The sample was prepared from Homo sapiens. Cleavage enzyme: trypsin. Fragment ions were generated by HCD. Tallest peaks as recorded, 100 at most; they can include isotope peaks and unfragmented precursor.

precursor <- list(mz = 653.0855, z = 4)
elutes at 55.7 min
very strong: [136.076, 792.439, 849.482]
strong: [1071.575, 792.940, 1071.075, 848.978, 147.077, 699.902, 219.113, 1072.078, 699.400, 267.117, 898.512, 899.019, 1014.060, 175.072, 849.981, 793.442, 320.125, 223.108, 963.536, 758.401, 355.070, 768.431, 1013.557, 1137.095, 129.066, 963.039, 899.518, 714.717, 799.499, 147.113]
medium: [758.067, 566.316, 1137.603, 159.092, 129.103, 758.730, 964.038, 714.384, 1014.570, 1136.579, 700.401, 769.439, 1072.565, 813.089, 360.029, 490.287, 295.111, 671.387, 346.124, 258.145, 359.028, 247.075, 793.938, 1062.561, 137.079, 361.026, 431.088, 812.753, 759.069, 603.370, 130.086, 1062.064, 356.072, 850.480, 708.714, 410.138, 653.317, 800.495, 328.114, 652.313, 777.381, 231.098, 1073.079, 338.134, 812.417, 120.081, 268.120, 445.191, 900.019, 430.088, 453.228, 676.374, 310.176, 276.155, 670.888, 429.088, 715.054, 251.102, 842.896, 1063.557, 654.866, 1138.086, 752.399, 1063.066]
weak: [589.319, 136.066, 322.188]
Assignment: SSYMDTEVLWGHRFTPVLTLEK [near certain]
Mods: none | Calculated monoisotopic mass: 2608.2996 Da | Backbone bonds with an ion: 15 of 21 | Protein: G protein-activated inward rectifier potassium channel 4 (KCNJ5, P48544) | Location: 320-341 | Measured neutral mass: 2608.313 Da | Stretches of unproven order: H12-T15, P16-V17, T19-L20
Annotation: imm Y (136.08), y13^2+ (792.44), y14^2+ M+1 (849.48), y18^2+ M+1 (1071.58), y13^2+ M+1 (792.94), y18^2+ (1071.08), y14^2+ (848.98), a2 (147.08), y12^2+ M+1 (699.90), y18^2+ M+2 (1072.08), y12^2+ (699.40), int. YM-28 (267.12), y15^2+ (898.51), y15^2+ M+1 (899.02), y17^2+ M+1 (1014.06), b2 (175.07), y14^2+ M+2 (849.98), y13^2+ M+2 (793.44), b3-18 (320.13), int. SY-28 (223.11), y16^2+ M+1 (963.54), y19^3+ M+1 (758.40), y17^2+ (1013.56), y16^2+ (963.04), y15^2+ M+2 (899.52), y18^3+ M+1 (714.72), y7 (799.50), y1 (147.11), y19^3+ (758.07), y14^3+ (566.32), imm W (159.09), y1-18 (129.10), y19^3+ M+2 (758.73), y16^2+ M+2 (964.04), y18^3+ (714.38), y17^2+ M+2 (1014.57), y19^2+ (1136.58), y12^2+ M+2 (700.40), y20^3+ M+2 (813.09), y4 (490.29), int. YM (295.11), y11^2+ M+1 (671.39), int. DTE (346.12), y2-18 (258.15), int. MD (247.08), y13^2+ M+3 (793.94), y18-18^2+ M+1 (1062.56), imm Y M+1 (137.08), y20^3+ M+1 (812.75), y19^3+ M+3 (759.07), y5 (603.37), y1-17 (130.09), y18-18^2+ (1062.06), y14^2+ M+3 (850.48), int. YMD (410.14), y7 M+1 (800.50), int. DTE-18 (328.11), int. TE (231.10), b3 (338.13), y20^3+ (812.42), imm F (120.08), int. YM-28 M+1 (268.12), int. DTEV (445.19), y15^2+ M+3 (900.02), y2 (276.16), y11^2+ (670.89), y18^3+ M+2 (715.05), int. SY (251.10), y18-18^2+ M+2 (1063.07)